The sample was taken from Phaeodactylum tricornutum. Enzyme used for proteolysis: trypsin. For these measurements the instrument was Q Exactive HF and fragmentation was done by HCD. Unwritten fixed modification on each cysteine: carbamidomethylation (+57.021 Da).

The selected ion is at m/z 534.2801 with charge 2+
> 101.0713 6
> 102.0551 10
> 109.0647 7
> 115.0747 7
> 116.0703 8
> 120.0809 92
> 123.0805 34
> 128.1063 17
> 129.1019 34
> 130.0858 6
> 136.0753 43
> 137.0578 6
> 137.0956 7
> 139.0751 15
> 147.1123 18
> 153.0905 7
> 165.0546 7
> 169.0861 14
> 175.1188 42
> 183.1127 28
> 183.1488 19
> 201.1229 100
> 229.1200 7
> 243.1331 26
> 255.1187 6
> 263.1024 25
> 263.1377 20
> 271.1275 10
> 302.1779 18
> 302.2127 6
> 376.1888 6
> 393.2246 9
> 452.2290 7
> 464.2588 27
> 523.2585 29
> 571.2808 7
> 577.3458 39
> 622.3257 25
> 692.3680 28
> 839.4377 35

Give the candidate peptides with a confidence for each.
EVFDLAFAR [99%]

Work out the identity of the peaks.
a1 (102.0551) | imm(F) (120.0809) | y1 (175.1188) | a2 (201.1229) | b2 (229.1200) | int. FD (263.1024) | b3 (376.1888) | y3 (393.2246) | y4 (464.2588) | y5 (577.3458) | y6 (692.3680) | y7 (839.4377)